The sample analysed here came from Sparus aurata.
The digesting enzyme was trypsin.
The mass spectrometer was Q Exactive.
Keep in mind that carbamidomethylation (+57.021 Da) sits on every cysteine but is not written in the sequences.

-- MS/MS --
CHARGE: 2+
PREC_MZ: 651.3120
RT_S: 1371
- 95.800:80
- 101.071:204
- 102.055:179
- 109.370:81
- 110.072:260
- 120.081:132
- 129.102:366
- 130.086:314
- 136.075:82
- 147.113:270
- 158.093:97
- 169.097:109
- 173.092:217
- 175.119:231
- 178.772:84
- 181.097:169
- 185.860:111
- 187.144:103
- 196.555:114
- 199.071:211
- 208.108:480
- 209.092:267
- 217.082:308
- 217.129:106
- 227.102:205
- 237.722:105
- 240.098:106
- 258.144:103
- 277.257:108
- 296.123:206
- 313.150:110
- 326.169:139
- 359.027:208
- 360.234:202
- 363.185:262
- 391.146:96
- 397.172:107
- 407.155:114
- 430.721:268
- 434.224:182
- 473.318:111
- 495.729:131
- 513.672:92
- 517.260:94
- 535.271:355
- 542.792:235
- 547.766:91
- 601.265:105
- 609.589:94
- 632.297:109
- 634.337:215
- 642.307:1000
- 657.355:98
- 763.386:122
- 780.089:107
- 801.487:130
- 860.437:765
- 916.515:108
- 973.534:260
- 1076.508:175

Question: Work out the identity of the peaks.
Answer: 642.31 prec-H2O 2+, 860.44 y8, 208.11 b2-H2O, 129.10 y1-H2O, 535.27 y5, 130.09 y1-NH3, 217.08 int SE, 147.11 y1, 430.72 y8 2+, 209.09 b2-NH3, 363.19 y3, 173.09 int TA, 634.34 y6, 199.07 int SE-H2O, 296.12 b3-NH3, 227.10 int EP, 101.07 a1, 434.22 y4, 102.06 immonium E, 1076.51 y10, 326.17 int PEV, 763.39 y7, 313.15 b3, 258.14 y2-H2O, 517.26 y5-H2O

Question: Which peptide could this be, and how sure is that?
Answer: QPSEPEVTASEK
Probability: 99%